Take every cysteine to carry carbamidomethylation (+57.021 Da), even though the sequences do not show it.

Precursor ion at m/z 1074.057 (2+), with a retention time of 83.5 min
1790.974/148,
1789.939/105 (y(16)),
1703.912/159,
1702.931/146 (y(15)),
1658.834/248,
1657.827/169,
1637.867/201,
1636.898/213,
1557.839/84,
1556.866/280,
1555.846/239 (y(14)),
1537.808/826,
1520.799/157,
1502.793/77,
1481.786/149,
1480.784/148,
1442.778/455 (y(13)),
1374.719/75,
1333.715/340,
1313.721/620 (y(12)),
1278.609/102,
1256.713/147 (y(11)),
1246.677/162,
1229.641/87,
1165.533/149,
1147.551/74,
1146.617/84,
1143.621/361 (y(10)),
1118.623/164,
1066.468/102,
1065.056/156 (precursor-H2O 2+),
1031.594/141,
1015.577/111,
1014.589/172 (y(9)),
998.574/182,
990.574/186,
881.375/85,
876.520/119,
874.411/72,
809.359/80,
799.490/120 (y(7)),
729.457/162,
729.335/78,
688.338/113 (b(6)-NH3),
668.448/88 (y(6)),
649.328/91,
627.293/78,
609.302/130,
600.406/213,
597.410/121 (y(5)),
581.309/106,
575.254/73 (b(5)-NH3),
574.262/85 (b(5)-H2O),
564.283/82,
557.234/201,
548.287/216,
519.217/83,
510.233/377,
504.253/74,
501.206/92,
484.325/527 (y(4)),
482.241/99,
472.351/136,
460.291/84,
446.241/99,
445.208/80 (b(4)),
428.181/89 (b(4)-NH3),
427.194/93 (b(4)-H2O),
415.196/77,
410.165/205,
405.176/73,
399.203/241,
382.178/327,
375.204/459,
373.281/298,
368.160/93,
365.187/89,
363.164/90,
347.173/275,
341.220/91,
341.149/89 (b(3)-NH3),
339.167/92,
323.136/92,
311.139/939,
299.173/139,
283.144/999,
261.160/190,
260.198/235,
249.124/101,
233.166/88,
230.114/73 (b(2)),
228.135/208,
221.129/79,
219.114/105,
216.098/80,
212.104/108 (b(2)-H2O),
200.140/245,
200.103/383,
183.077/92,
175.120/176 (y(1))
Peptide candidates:
  QTQSFLEGIESQMALPVLR (0.90)
Elemental formula: C94H155N25O30S; Backbone bonds with an ion: 14 of 18; Precursor neutral mass: 2146.099 Da; Order not fixed by the main ion series: Q1-T2, S11-Q12, P16-L18
Likely also present: YFAQVGFSQQNFEQVILK/2 at m/z 1073.55, with 260.198 (y(2)), 311.139 (b(2)), 373.281 (y(3)), 382.178 (b(3)), 472.351 (y(4)), 510.233 (b(4)), 609.302 (b(5)), 729.457 (y(6)), 876.520 (y(7)), 1118.623 (y(9)), 1246.677 (y(10)), 1333.715 (y(11)), 1480.784 (y(12)), 1537.808 (y(13))

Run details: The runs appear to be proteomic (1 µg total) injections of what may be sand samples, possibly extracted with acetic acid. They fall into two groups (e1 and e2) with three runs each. The sample was digested using trypsin. Fragmentation type: HCD.